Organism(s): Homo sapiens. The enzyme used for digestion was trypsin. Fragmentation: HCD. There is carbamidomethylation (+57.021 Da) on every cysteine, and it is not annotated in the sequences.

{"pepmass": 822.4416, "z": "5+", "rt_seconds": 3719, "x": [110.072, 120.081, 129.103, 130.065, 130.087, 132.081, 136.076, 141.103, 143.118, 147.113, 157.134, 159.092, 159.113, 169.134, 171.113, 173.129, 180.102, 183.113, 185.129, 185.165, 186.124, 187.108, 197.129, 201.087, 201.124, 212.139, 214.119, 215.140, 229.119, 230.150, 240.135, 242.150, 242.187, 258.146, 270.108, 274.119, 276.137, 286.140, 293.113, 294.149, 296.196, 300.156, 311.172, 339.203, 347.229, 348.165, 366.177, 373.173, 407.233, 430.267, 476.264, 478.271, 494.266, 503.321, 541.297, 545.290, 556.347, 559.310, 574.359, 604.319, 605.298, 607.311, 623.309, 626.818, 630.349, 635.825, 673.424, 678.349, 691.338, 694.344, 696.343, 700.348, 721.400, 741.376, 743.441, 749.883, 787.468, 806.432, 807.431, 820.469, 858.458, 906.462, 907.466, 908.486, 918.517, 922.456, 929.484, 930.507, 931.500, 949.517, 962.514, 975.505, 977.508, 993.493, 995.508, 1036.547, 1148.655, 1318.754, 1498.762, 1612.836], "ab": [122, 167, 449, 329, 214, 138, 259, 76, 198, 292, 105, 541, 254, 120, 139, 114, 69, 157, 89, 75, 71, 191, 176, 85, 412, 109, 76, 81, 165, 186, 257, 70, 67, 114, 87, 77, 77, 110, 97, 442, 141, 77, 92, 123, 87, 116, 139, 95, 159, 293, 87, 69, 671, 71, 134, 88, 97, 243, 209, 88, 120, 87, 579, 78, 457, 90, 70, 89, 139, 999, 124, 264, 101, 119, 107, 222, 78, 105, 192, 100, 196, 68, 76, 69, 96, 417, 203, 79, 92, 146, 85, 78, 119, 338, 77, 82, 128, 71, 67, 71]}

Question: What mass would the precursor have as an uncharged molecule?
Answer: Using (m/z − 1.00728) × 5, the mass is 4107.172 Da.

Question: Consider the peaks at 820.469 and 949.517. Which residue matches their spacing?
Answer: The step is 129.048; glutamate (E) has residue mass 129.043 and matches it.

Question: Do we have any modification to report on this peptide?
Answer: Yes, as follows: oxidation on M36.

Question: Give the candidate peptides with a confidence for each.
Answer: EVHKQVVESAYEVIKLKGYTSWAIGLSVADLAESIM[+15.9949]K
How sure: high, 99%
Could also be: none in contention

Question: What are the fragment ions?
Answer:
694.344: y6
623.309: y5
159.092: immonium W
630.349: y6-CH4SO
129.103: y1-H2O
294.149: y2
922.456: y8
201.124: a2
993.493: y9
430.267: y4-CH4SO
147.113: y1
700.348: b12(2+)
136.076: immonium Y
240.135: int GLS-H2O
159.113: int SV-CO
559.310: y5-CH4SO
749.883: b13(2+)
130.087: y1-NH3
143.118: int IG-CO
858.458: y8-CH4SO
807.431: y7
187.108: int SV
230.150: y2-CH4SO
229.119: b2
407.233: y3
949.517: b8
171.113: int IG
691.338: b12-H2O(2+)
366.177: b3
110.072: immonium H
348.165: b3-H2O
258.146: int GLS
286.140: int VAD
157.134: int AI-CO
721.400: b6
820.469: b7
293.113: int YE
373.173: int SVAD
931.500: b8-H2O
635.825: b11(2+)
185.129: int AI
604.319: b5-H2O
545.290: b10-H2O(2+)
476.264: b4-H2O
201.087: int AE
1036.547: b9
626.818: b11-H2O(2+)
276.137: y2-H2O
300.156: int ADL
274.119: int SW
186.124: int KG
242.150: int AIG
1498.762: b13
242.187: int IK